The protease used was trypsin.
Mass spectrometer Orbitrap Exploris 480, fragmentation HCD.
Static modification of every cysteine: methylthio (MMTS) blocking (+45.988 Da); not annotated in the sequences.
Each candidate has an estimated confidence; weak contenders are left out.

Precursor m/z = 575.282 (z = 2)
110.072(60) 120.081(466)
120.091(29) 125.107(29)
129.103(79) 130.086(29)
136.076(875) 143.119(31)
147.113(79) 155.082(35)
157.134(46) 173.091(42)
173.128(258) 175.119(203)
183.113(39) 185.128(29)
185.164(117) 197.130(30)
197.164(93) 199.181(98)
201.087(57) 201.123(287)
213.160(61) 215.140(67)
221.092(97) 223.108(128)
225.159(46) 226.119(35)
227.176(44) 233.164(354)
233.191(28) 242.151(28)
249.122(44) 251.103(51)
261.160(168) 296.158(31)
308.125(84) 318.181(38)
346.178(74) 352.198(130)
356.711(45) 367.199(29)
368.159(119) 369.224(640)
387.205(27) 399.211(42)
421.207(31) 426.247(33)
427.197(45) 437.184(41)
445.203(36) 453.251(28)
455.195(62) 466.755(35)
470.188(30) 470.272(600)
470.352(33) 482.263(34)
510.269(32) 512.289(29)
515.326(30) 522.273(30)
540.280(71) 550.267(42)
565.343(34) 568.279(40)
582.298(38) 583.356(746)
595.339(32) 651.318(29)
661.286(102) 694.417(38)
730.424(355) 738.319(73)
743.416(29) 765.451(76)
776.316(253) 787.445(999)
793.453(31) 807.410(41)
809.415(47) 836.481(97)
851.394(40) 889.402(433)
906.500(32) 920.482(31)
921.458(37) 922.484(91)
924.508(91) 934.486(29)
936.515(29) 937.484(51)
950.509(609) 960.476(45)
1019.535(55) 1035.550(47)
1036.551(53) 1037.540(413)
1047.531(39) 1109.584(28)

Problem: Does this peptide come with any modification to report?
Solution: No, nothing to report.

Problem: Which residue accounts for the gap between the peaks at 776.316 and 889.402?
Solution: The observed gap, 113.086, agrees with the residue mass of leucine or isoleucine (L/I), 113.084.

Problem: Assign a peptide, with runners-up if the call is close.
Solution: {"FIIDCISHR": "99%"}

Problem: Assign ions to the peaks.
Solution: 175.12 is y(1), 399.21 is y(3), 512.29 is y(4), 661.29 is y(5), 776.32 is y(6), 889.40 is y(7), 445.20 is y(7)++, 261.16 is b(2), 233.16 is a(2), 110.07 is H immonium, 120.08 is F immonium
Likely interfering peptide: LSYGFLTPPR/2 at m/z 575.82, with 201.12 is b(2), 369.22 is y(3), 421.21 is b(4), 470.27 is y(4), 568.28 is b(5), 583.36 is y(5), 730.42 is y(6), 787.45 is y(7), 950.51 is y(8), 1037.54 is y(9)